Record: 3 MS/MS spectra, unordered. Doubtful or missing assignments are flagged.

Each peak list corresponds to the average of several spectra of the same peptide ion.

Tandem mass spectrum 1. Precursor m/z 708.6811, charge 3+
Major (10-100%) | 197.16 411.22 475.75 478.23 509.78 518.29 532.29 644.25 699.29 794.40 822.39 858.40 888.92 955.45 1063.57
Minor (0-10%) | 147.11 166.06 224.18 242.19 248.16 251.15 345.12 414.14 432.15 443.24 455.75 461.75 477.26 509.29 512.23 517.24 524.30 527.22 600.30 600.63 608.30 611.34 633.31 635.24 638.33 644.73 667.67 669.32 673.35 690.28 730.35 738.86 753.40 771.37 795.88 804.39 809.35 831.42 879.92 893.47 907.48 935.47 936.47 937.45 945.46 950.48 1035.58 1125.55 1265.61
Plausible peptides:
#1 KISVMGH[Acetyl]GM[Oxidation]GIPSC[Carbamidomethyl]SIYTK: tentative
#2 KISVM[Oxidation]GH[Acetyl]GMGIPSC[Carbamidomethyl]SIYTK: tentative
Positional isomers that this scan does not fully resolve.
Protein: Purine nucleoside phosphorylase DeoD-type (deoD, P0ABP8)
Peak assignments, taking the likeliest candidate:
y1: 147.11
b2-H2O: 224.18
b2: 242.19
y2: 248.16
int. PSC[Carbamidomethyl]: 345.12
y3: 411.22
int. PSC[Carbamidomethyl]S: 432.15
y8++: 478.23
y4: 524.30
y5: 611.34
y6: 771.37
y7: 858.40
b9-CH4SO: 935.47
b9-CH4SO iso1: 936.47
y8-H2O: 937.45
y8: 955.45
y10: 1125.55
y12-CH4SO: 1265.61

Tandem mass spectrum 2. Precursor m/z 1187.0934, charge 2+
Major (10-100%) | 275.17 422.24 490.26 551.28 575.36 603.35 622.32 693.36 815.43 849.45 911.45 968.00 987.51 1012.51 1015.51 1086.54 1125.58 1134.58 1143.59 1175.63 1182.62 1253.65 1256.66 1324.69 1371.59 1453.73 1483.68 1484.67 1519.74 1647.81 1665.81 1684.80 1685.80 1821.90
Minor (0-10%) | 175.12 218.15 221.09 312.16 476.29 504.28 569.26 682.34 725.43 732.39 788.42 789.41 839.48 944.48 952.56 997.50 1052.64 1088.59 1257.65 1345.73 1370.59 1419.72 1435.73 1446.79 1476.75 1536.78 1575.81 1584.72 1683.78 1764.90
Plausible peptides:
#1 YGILGVEM[Carbamidomethyl]EAAGIYGVAAEFGAK: fair
#2 YGILGVE[Carbamidomethyl]MEAAGIYGVAAEFGAK: speculative
Positional isomers that this scan does not fully resolve.
Protein: Purine nucleoside phosphorylase DeoD-type (deoD, P0ABP8)
Peak assignments, taking the likeliest candidate:
y2: 218.15
b2: 221.09
y3: 275.17
y4: 422.24
a5: 476.29
b5: 504.28
y5: 551.28
a6: 575.36
b6: 603.35
y6: 622.32
y7: 693.36
b7: 732.39
y9: 849.45
y10: 1012.51
y11: 1125.58
y12: 1182.62
y13: 1253.65
y14: 1324.69
y15-H2O: 1435.73
y15: 1453.73

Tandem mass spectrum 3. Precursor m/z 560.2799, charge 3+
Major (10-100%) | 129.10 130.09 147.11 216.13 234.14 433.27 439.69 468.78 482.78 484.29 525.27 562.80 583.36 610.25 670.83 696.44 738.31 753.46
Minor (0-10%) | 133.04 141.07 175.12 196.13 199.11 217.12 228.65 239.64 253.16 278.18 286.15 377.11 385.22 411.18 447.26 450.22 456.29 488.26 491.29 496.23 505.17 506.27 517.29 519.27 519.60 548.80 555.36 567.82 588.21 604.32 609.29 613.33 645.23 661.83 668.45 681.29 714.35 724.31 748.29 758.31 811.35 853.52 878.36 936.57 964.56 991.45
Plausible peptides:
#1 LRDVVIGM[Carbamidomethyl]GAC[Carbamidomethyl]TDSK: firm
PTMs: carbamidomethylation on M8 and carbamidomethylation on C11
Bond coverage: 11 of 14
Protein: Purine nucleoside phosphorylase DeoD-type (deoD, P0ABP8)
Peak assignments:
y1-H2O: 129.10
y1-NH3: 130.09
imm. C(cam): 133.04
y1: 147.11
y2-H2O: 216.13
y2-NH3: 217.12
y2: 234.14
b2-NH3: 253.16
int. C[Carbamidomethyl]TD: 377.11
b3: 385.22
y4: 450.22
a4: 456.29
b4: 484.29
a5: 555.36
b5: 583.36
y5: 610.25
a6: 668.45
y6: 681.29
b6: 696.44
y7: 738.31
b7: 753.46

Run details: The specimen is from Escherichia coli. Fragmented using HCD.